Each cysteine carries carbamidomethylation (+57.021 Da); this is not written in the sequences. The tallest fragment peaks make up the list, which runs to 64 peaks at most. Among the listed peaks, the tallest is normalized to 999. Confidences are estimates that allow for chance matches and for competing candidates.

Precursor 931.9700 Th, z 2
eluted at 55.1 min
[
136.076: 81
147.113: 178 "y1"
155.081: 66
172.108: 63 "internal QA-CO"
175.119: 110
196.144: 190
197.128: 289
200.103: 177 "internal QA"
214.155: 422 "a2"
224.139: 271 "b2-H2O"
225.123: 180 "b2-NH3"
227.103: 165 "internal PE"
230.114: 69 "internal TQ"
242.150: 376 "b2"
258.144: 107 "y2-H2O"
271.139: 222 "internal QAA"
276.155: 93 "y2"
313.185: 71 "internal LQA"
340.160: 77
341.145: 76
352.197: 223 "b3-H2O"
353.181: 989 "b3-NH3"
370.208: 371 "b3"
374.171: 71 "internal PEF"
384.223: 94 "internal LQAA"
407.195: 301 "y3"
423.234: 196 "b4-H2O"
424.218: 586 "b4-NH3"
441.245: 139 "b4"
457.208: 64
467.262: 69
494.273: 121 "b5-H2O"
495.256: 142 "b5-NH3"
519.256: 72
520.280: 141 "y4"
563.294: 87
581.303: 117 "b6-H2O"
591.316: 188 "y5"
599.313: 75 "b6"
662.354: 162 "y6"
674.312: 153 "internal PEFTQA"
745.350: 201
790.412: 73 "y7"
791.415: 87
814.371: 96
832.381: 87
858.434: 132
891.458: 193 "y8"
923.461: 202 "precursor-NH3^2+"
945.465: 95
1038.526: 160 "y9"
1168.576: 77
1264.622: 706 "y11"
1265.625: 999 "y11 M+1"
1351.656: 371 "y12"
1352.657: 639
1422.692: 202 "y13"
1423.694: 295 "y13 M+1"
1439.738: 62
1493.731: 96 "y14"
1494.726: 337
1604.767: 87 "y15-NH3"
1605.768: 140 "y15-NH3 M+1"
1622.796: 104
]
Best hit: QLQAASPEFTQAAIMEK (99%)
Modified residues: none; Calculated mass: 1861.9244 Da; Error: +0.6 ppm; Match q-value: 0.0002; Source protein: Aromatic-L-amino-acid decarboxylase (Ddc, O88533); Taxon: Mus musculus; Measured neutral mass: 1861.925 Da

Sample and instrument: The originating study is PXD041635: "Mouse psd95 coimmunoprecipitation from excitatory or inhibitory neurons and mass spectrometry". This sample is of Mus musculus origin. The sample: genotype: PSD95-GFP knock-in, Cre in vGAT inhibitory neurons; neuron type: inhibitory; extract: GFP nanobody pull-down of PSD95 complexes. Proteolytic enzyme: trypsin. Spectra were recorded on LTQ using HCD fragmentation.